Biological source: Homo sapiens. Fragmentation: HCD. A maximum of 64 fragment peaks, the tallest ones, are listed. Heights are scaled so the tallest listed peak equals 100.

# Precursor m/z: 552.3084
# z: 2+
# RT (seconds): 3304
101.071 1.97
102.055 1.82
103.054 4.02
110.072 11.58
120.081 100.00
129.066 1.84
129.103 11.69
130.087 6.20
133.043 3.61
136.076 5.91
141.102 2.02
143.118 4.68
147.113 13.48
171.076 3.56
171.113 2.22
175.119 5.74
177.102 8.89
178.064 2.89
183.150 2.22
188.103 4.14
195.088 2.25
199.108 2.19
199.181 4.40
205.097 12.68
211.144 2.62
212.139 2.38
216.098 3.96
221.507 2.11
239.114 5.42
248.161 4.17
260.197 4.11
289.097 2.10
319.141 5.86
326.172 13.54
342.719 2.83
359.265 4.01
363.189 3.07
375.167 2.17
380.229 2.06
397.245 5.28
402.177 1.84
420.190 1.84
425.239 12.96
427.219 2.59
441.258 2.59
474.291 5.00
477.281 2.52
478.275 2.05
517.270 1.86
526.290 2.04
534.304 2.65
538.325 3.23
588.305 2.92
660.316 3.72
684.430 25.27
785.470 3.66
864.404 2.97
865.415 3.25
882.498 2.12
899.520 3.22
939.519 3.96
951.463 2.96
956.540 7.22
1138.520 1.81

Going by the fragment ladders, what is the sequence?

Precursor: m/z 552.3084; charge: 2+; neutral mass: 1102.602 Da.

Starting from water plus a proton (19.018), the y series reads from the C-terminus:
y1 147.113: +128.095 = K
y2 260.197: +113.084 = L/I
y3 359.265: +99.068 = V
y4 474.291: +115.026 = D
y6 684.430: +210.139 = possibly L/I + P
y7 785.470: +101.040 = T
y8 899.520: +114.050 = N
y9 956.540: +57.020 = G
Last y -> MH+ (whole peptide): 147.07 = F

b ions in order from the N-terminus, measured from a proton (1.007):
b2 205.097: +204.090 = possibly F + G
b3 319.141: +114.044 = N
b4 420.190: +101.049 = T

From these steps alone: FGNT[210.139 Da]DVLK. L = Leu or Ile.

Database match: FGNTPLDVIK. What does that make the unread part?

The gap of 210.139 is PL, calculated 210.137.
Total: 1102.602 Da calculated, 1102.602 Da from the precursor.

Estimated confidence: firm
Peak assignments:
* 147.113 = y1
* 260.197 = y2
* 359.265 = y3
* 474.291 = y4
* 684.430 = y6
* 342.719 = y6²⁺
* 785.470 = y7
* 899.520 = y8
* 956.540 = y9
* 205.097 = b2
* 319.141 = b3
* 420.190 = b4
* 129.103 = y1-H2O
* 130.087 = y1-NH3
* 882.498 = y8-NH3
* 441.258 = y8-H2O²⁺
* 939.519 = y9-NH3
* 402.177 = b4-H2O
* 177.102 = a2
* 171.113 = TP-CO internal
* 183.150 = PL-CO internal
* 188.103 = NT-CO internal
* 199.108 = TP internal
* 211.144 = PL internal
* 216.098 = NT internal
* 326.172 = PLD internal
* 425.239 = PLDV internal
* 427.219 = TPLD internal
* 538.325 = PLDVI internal
* 120.081 = F immonium